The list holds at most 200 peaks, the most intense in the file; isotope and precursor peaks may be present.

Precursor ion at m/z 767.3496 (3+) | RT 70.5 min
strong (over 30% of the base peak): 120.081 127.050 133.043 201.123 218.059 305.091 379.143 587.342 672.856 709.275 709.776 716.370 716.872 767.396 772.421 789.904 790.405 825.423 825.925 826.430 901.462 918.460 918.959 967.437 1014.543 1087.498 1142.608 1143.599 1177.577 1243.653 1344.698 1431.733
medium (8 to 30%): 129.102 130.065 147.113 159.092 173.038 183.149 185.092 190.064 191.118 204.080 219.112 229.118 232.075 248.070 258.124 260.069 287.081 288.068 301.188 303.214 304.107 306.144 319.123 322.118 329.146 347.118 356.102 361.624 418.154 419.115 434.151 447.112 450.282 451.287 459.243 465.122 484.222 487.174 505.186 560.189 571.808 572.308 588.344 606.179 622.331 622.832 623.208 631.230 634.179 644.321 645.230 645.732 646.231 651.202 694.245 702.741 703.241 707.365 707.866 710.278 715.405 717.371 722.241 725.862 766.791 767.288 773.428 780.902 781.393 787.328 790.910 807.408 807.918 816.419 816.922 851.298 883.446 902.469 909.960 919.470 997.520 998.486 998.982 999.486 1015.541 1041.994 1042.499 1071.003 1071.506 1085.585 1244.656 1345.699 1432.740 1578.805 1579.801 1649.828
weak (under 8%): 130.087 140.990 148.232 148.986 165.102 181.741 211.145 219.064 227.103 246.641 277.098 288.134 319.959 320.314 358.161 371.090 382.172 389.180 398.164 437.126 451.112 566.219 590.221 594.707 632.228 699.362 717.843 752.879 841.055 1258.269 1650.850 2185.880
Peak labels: y15 2+ at 825.423 | y14 2+ at 789.904 | y10 at 1142.608 | y6 at 772.421 | y15 2+ 13C at 825.925 | y13 2+ at 716.370 | y7 at 901.462 | y14 2+ 13C at 790.405 | b3 at 305.091 | b2 at 218.059 | a1 at 133.043 | y8 at 1014.543 | y11 at 1243.653 | y16 2+ at 918.460 | y13 2+ 13C at 716.872 | y13 at 1431.733 | imm. F at 120.081 | y12 2+ at 672.856 | y16 2+ 13C at 918.959 | y4 at 587.342 | y12 at 1344.698 | y15 2+ 13C2 at 826.430 | y9 at 1085.585 | y13 13C at 1432.740 | y17 2+ at 998.486 | y11 2+ at 622.331 | internal-C[+57.0215]W-CO at 319.123 | b3-H2O at 287.081 | y3 at 450.282 | imm. W at 159.092 | y17 2+ 13C at 998.982 | y6 13C at 773.428 | y11 13C at 1244.656 | y14 at 1578.805 | y18 2+ at 1041.994 | internal-C[+57.0215]W at 347.118 | a5 at 623.208 | b4-H2O at 447.112 | y8 13C at 1015.541 | b6 at 722.241 | internal-C[+57.0215]WA at 418.154 | internal-SC[+57.0215] at 248.070 | internal-WA at 258.124 | y14 2+ 13C2 at 790.910 | y15-H2O 2+ at 816.419 | y12 13C at 1345.699 | y2 at 303.214 | y10 2+ at 571.808 | a2 at 190.064 | y1-H2O at 129.102 | internal-AF at 219.112 | y14 13C at 1579.801 | y7 13C at 902.469 | b4 at 465.122 | internal-SC[+57.0215]W at 434.151 | y15-H2O 2+ 13C at 816.922 | internal-AF-CO at 191.118 | y14-H2O 2+ at 780.902 | y7-H2O at 883.446 | y14-NH3 2+ at 781.393 | y11 2+ 13C at 622.832 | y13-H2O 2+ at 707.365 | y13 2+ 13C2 at 717.371 | b5 at 651.202 | y8-NH3 at 997.520 | internal-SC[+57.0215]WA at 505.186 | y15 at 1649.828 | b7-H2O at 851.298 | y4 13C at 588.344 | y1 at 147.113 | y18 2+ 13C at 1042.499 | y10 2+ 13C at 572.308 | a6 at 694.245 | y5 at 715.405 | y13-H2O 2+ 13C at 707.866 | y17 2+ 13C2 at 999.486 | internal-AFS at 306.144 | y3 13C at 451.287 | y1-NH3 at 130.087 | internal-AFS-H2O at 288.134 | a4 at 437.126 | a3 at 277.098 | b2 13C at 219.064
Proposed sequence: C[+57.0215]GSC[+57.0215]WAFSTTGALEGQHFRK [0.99]
PTMs: carbamidomethylation on C1 and carbamidomethylation on C4 | Chemical formula: C99H146N30O30S2 | Calculated monoisotopic mass: 2299.0263 Da | Mass error: +0.3 ppm | Share of listed intensity explained: 66% | Bonds covered: 18 of 19 | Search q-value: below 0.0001 | Source protein: Cathepsin L-like (LOC113506377, A0A7E5WWZ6) | Species: Trichoplusia ni | Residues the ladder does not order: C1-G2

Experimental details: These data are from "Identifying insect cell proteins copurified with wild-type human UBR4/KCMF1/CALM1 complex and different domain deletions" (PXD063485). Derived from Trichoplusia ni. Complexes overexpressed in High Five cells, purified by HisTrap and size-exclusion chromatography; in-solution urea denaturation, DTT/IAA, digestion with trypsin, LysC or AspN (semi-specific N-terminal search); Orbitrap Exploris 480. Enzyme: trypsin. The measurements used Orbitrap Exploris 480 as the mass spectrometer and HCD for fragmentation.